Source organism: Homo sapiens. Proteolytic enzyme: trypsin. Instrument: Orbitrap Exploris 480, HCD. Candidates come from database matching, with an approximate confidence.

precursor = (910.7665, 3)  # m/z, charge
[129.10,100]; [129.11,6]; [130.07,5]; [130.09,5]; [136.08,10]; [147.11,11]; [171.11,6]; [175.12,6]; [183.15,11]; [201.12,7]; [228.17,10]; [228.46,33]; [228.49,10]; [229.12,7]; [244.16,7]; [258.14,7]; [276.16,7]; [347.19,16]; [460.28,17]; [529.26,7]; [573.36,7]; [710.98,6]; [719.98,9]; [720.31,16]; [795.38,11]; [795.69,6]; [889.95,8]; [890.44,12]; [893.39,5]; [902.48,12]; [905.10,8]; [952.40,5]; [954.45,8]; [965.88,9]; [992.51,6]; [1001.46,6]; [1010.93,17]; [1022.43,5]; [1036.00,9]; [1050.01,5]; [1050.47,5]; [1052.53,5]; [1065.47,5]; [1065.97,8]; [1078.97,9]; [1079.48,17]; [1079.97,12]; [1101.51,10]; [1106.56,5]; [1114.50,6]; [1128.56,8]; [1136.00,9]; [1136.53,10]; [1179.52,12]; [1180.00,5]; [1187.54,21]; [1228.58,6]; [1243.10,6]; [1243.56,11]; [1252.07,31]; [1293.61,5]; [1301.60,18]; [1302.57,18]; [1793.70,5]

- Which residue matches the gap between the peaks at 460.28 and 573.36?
  The two peaks differ by 113.08; this matches leucine or isoleucine (L/I), residue mass 113.08.

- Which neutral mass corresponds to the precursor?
  The value is 2729.278 Da, the product of (m/z − 1.00728) and 3.

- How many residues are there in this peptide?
  23 residues long.

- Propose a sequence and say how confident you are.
  KVEGDMYESANNRAEYYHLLAEK
ID confidence: confident

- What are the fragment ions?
  129.10 -> y1-H2O, 1252.07 -> y21²⁺, 1187.54 -> y20²⁺, 1301.60 -> y22²⁺, 1079.48 -> b18²⁺, 460.28 -> y4, 1010.93 -> b17²⁺, 347.19 -> y3, 1243.56 -> y21-NH3²⁺, 147.11 -> y1, 228.17 -> b2, 1101.51 -> y18²⁺, 136.08 -> Imm-Y, 1136.00 -> b19²⁺, 1036.00 -> y17²⁺, 889.95 -> y15²⁺, 954.45 -> y16²⁺, 905.10 -> prec-NH3³⁺, 258.14 -> y2-H2O, 573.36 -> y5, 276.16 -> y2, 529.26 -> b5, 129.11 -> Imm-R, 130.07 -> y2-NH3²⁺, 1022.43 -> b9-NH3, 952.40 -> b8, 130.09 -> y1-NH3

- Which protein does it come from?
  Histone acetyltransferase p300 (EP300, Q09472), residues 614 to 636.

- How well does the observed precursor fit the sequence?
  The deviation from the calculated m/z of 910.7658 is +0.8 ppm.

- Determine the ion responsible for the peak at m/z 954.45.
  The signal at m/z 954.45 is annotated y16²⁺: the last 16 residues (ESANNRAEYYHLLAEK), charge 2+.